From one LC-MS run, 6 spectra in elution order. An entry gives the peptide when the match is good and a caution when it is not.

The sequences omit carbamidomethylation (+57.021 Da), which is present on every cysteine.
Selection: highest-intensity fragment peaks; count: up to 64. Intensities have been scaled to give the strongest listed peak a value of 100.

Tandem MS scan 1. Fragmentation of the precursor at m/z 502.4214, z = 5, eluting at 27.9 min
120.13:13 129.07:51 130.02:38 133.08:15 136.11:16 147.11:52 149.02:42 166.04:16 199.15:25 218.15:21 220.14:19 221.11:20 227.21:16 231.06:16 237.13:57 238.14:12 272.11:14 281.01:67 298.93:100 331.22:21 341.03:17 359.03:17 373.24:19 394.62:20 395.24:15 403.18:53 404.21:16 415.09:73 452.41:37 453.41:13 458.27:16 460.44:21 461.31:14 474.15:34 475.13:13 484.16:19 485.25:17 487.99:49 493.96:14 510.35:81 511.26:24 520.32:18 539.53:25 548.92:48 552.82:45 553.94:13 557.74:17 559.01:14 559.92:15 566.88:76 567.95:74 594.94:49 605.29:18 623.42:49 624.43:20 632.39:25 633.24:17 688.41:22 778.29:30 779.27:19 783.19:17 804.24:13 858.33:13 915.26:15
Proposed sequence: CDQYWPADGSEEYGNFLVTQK isolated at M+1 (25%)
Precursor neutral mass: 2507.071 Da (M+1 peak)
Interpreted peaks: 147.11: y1, 129.07: y1-H2O, 136.11: Y immonium, 458.27: y4-NH3, 133.08: a1, 120.13: F immonium

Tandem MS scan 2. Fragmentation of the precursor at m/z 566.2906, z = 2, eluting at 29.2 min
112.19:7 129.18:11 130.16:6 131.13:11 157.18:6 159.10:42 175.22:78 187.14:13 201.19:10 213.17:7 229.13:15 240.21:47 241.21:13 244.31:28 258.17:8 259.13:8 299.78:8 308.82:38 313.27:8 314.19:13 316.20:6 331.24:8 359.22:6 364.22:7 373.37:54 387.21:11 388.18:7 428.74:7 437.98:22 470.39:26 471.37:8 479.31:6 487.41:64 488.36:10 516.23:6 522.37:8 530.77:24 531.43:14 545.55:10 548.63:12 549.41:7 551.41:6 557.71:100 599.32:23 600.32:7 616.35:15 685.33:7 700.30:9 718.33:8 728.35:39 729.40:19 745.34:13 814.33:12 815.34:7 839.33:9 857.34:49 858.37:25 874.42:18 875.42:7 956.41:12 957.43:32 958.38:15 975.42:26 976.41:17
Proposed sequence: ASVEEEGVRR (99%)
Monoisotopic mass: 1130.5680 Da
Mass error: -1.2 ppm
Species: Homo sapiens
Precursor neutral mass: 1130.567 Da
Stretches of unproven order: E6-V8
Interpreted peaks: 557.71: parent-H2O 2+, 175.22: y1, 487.41: y4 or y8 2+, 373.37: y6 2+, 240.21: b3-H2O, 159.10: b2, 728.35: y6-NH3, 308.82: y5 2+, 957.43: b9, 470.39: y4-NH3 or b9-H2O 2+, 530.77: y9 2+, 599.32: y5-NH3, 437.98: y7 2+, 729.40: y6-NH3 M+1, 874.42: y7, 616.35: y5, 958.38: b9 M+1, 745.34: y6, 314.19: y2-NH3, 131.13: a2, 387.21: b4, 331.24: y2, 313.27: y2-H2O, 258.17: b3, 299.78: y5-H2O 2+, 428.74: y7-H2O 2+, 875.42: y7 M+1, 600.32: y5-NH3 M+1, 364.22: y6-H2O 2+, 359.22: a4, 157.18: y1-H2O, 516.23: b5

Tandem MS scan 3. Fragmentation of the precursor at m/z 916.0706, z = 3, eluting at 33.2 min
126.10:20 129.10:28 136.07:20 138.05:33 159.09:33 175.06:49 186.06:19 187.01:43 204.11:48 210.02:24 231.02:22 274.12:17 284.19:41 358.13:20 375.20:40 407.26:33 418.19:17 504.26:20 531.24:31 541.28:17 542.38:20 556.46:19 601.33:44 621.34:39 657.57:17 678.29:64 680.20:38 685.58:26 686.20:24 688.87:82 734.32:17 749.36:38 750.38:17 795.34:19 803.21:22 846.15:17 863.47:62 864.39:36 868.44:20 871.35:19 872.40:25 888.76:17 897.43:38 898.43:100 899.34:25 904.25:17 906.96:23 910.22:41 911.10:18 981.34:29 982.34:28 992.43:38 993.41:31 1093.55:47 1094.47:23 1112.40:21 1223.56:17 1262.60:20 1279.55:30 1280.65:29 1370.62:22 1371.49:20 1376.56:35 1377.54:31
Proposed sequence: GEDSSEEKHLEEPGETQ(+0.98)NAFLNER (65%); else GEDSSEEKHLEEPGETQN(+0.98)AFLNER (35%)
Species: Homo sapiens
Precursor neutral mass: 2745.190 Da
Interpreted peaks, assuming the first: 688.87: y12 2+, 678.29: y5, 863.47: y7, 175.06: y1, 1093.55: y9, 187.01: b2, 910.22: parent-H2O 3+, 375.20: y6 2+, 621.34: b11 2+, 749.36: y6, 992.43: y8, 864.39: y7 M+1, 1376.56: y12, 159.09: a2, 1377.54: y12 M+1, 531.24: y4, 1279.55: y11, 981.34: b9-H2O, 685.58: b12 2+, 1370.62: b12, 1112.40: b10, 1262.60: y11-NH3, 1371.49: b12 M+1, 418.19: y3, 1223.56: y21 2+ or b11-H2O, 734.32: b13 2+ or b7, 274.12: a3, 750.38: y6 M+1

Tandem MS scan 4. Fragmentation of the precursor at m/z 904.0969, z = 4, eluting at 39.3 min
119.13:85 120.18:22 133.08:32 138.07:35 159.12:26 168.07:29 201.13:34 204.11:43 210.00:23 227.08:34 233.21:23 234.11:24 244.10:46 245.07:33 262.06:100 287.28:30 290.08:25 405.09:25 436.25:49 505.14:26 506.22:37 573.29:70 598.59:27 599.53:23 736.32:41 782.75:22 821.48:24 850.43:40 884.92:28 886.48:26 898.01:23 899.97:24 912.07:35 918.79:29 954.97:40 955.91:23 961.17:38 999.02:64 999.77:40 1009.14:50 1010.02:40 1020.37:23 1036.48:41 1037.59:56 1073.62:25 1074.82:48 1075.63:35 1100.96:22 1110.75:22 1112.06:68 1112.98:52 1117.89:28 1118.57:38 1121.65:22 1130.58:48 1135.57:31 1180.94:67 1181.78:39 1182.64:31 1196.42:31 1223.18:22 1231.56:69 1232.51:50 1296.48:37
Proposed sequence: TCQDIN(+0.98)ECETTNECREDEMCWNYHGGFR isolated at M+1 (70%); else TCQ(+0.98)DINECETTNECREDEMCWNYHGGFR isolated at M+1 (20%)
Species: Homo sapiens
Precursor neutral mass: 3612.358 Da (M+1 peak)
Interpreted peaks, assuming the first: 262.06: b2, 573.29: y5, 1231.56: y19 2+, 1180.94: y18 2+, 999.02: y23 3+, 1009.14: y15 2+, 436.25: y4, 1130.58: y17 2+, 244.10: b2-H2O, 736.32: y6, 1036.48: y8, 850.43: y7, 1296.48: y20 2+, 1196.42: y9, 287.28: y5 2+, 1117.89: y26 3+, 505.14: b4, 159.12: W immonium, 1073.62: y16 2+, 234.11: a2, 821.48: y19 3+, 1121.65: y17-H2O 2+

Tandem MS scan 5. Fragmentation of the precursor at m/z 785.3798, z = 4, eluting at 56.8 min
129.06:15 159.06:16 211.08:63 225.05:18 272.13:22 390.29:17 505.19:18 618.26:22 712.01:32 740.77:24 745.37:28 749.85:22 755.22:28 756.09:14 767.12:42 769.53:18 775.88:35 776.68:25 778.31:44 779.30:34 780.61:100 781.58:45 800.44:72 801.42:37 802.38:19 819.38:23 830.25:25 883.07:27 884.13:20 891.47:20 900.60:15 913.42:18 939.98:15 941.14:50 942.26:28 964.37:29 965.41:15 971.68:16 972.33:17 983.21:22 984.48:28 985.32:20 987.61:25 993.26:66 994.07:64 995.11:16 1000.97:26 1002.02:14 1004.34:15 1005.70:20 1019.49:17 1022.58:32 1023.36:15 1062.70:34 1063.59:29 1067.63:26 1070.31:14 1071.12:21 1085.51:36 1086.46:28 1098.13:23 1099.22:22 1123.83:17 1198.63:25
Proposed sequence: HSTIFEN(+0.98)LANKADRDQYELLCLDNTR isolated at M+1 (80%); else HSTIFENLAN(+0.98)KADRDQYELLCLDNTR isolated at M+1 (10%)
Species: Homo sapiens
Precursor neutral mass: 3137.490 Da (M+1 peak)
Interpreted peaks, assuming the first: 780.61: parent-H2O 4+, 941.14: y15 2+, 778.31: y6, 1062.70: y17 2+, 712.01: b18 3+, 1000.97: y25 3+, 1067.63: b18 2+, 830.25: b7, 1098.13: y18 2+, 749.85: b19 3+, 618.26: y5, 891.47: y7, 1005.70: y16 2+, 225.05: b2, 505.19: y4, 390.29: y3, 900.60: y22 3+, 1004.34: y8

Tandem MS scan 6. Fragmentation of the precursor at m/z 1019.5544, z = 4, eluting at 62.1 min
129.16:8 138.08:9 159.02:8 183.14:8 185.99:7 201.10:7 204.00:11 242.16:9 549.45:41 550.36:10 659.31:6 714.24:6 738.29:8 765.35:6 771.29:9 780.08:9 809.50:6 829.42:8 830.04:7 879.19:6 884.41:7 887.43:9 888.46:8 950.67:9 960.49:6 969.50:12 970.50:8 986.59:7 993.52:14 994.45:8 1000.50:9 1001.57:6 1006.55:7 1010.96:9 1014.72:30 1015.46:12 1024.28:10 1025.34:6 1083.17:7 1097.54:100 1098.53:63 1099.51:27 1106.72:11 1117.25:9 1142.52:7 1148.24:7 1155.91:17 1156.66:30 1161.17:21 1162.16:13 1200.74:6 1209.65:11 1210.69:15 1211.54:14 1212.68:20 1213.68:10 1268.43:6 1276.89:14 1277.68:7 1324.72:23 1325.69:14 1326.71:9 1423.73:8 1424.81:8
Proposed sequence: VTGWGNLKETWTANVGKGQPSVLQVVNLPIVERPVCK isolated at M+1 (30%); else VTGWGNLKETWTANVGKGQPSVLQ(+0.98)VVNLPIVERPVCK (20%); else VTGWGNLKETWTANVGKGQPSVLQVVN(+0.98)LPIVERPVCK (20%); else VTGWGNLKETWTANVGKGQ(+0.98)PSVLQVVNLPIVERPVCK (15%)
Species: Homo sapiens
Precursor neutral mass: 4074.188 Da (M+1 peak)
Interpreted peaks, assuming the first: 1097.54: y9, 1098.53: y9 M+1, 549.45: y9 2+, 1014.72: b19 2+, 1324.72: y11, 1212.68: b23 2+, 1155.91: b22 2+, 1210.69: y10, 1211.54: y10 M+1, 1276.89: b24 2+, 993.52: b28 3+, 1325.69: y11 M+1, 1209.65: y22 2+, 1106.72: b21 2+, 1024.28: y18 2+, 887.43: y7, 1000.50: y8, 950.67: b18 2+, 771.29: b22 3+ or y6-NH3, 780.08: b14 2+, 183.14: b2-H2O, 738.29: b21 3+, 1423.73: y12, 829.42: b15 2+, 159.02: W immonium, 129.16: y1-H2O, 201.10: b2, 1001.57: y8 M+1, 659.31: y5

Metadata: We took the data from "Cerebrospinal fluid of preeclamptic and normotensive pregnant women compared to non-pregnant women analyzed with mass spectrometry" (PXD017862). The sample was prepared from Homo sapiens. CSF (1 mL) taken before anesthetic administration, centrifuged within one hour, stored at -80 °C; label-free LC-MS/MS on an Orbitrap Fusion Lumos. The sample: material: cerebrospinal fluid. Cleaved with trypsin. These are HCD spectra acquired on Orbitrap Fusion Lumos. The fragment scans are low resolution (about ±0.5 m/z).